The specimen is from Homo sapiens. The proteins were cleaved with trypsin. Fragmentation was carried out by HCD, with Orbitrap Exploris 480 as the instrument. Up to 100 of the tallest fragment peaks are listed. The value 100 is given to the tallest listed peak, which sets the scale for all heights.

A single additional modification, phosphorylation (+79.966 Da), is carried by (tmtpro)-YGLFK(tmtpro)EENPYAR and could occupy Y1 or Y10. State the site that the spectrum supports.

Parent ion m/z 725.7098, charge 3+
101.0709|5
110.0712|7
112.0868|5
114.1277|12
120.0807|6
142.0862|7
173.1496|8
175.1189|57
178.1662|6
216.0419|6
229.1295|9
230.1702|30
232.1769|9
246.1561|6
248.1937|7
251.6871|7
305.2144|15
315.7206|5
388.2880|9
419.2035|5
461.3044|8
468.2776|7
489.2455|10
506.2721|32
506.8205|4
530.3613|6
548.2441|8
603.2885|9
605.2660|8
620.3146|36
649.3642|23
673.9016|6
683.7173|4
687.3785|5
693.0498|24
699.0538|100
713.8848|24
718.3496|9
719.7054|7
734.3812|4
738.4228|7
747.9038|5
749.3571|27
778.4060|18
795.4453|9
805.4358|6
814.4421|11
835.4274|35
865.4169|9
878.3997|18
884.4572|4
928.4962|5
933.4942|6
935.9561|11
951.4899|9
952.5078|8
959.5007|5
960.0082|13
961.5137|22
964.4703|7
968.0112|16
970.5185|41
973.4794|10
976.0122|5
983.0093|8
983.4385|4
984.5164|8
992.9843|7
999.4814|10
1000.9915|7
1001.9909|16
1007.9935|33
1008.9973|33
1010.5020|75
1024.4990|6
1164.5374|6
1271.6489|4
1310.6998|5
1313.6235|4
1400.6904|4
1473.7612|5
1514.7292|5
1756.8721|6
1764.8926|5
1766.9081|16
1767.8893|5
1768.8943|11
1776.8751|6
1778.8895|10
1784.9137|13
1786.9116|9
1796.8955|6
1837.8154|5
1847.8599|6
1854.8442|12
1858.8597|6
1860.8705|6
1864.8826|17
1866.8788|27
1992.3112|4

y_4 at 506.2721, y_5 at 620.3146 and b_8^2 at 835.4274 will fit Y1 but will not fit Y10. The modification resides on Y1; written in full, (tmtpro)-Y(ph)GLFK(tmtpro)EENPYAR.

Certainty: 99%
Assignments:
immonium R-NH3	112.0868
immonium F	120.0807
y_1	175.1189
immonium Y(ph)	216.0419
y_2-NH3	229.1295
y_2	246.1561
whole tag	305.2144
y_4-NH3	489.2455
y_4	506.2721
b_1	548.2441
y_5-NH3	603.2885
b_2	605.2660
y_5	620.3146
b_5^2	649.3642
prec-H3PO4^3	693.0498
b_6^2	713.8848
b_3	718.3496
prec-H2O^3	719.7054
y_6	749.3571
b_7^2	778.4060
y_11-H2O^2	805.4358
y_11^2	814.4421
b_8^2	835.4274
b_4	865.4169
y_7	878.3997
y_8	1310.6998
b_9	1766.9081